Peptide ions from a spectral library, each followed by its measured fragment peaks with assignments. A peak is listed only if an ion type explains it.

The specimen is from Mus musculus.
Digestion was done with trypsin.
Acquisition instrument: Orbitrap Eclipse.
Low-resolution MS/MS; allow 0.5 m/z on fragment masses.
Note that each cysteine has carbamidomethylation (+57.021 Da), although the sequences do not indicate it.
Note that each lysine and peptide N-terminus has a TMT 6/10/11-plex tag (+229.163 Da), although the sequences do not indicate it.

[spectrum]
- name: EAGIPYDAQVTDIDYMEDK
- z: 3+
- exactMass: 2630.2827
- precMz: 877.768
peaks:
376.19 62 "y1 or y4^2"
430.29 8 "b2"
487.27 41 "b3"
488.32 13 "b3 M+1"
491.33 11 "y2"
492.29 3 "y2 M+1"
600.41 100 "b4"
601.46 31 "b4 M+1"
620.42 16 "y3"
621.47 5 "y3 M+1"
751.43 14 "y4"
752.41 4 "y4 M+1"
860.51 8 "b6"
861.47 4 "b6 M+1"
914.39 10 "y5"
915.42 6 "y5 M+1"
975.47 17 "b7"
976.48 10 "b7 M+1"
1029.43 13 "y6"
1030.41 7 "y6 M+1"
1046.50 8 "b8"
1047.45 5 "b8 M+1"
1142.53 4 "y7"
1143.51 3 "y7 M+1"
1174.63 8 "b9"
1175.62 4 "b9 M+1"
1257.55 4 "y8"
1258.51 2 "y8 M+1"
1273.69 1 "b10"
1358.63 4 "y9"
1359.65 4 "y9 M+1"
ID confidence: very strong, 99%

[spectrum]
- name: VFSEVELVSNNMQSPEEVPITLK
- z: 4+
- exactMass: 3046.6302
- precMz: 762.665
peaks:
329.25 11 "b1"
376.32 50 "y1"
377.22 8 "y1 M+1"
400.98 25 "y5^2"
460.76 9 "b6^2"
476.32 9 "b2"
489.36 36 "y2"
490.32 7 "y2 M+1"
517.47 10 "b7^2"
563.22 8 "b3"
590.38 93 "y3"
591.56 26 "y3 M+1"
692.40 44 "b4"
693.43 12 "b4 M+1"
703.44 16 "y4"
791.44 36 "b5"
792.52 14 "b5 M+1"
800.55 100 "y5"
801.47 43 "y5 M+1"
899.56 7 "y6"
920.50 97 "b6"
921.51 44 "b6 M+1"
1033.56 55 "b7"
1034.59 25 "b7 M+1"
1132.62 32 "b8"
1133.62 18 "b8 M+1"
1201.60 3 "b9-H2O"
1202.51 2 "b9-H2O M+1"
1219.67 6 "b9"
1254.71 7 "y9"
1255.72 4 "y9 M+1"
1333.75 2 "b10"
1341.80 2 "y10"
ID confidence: very strong, 99%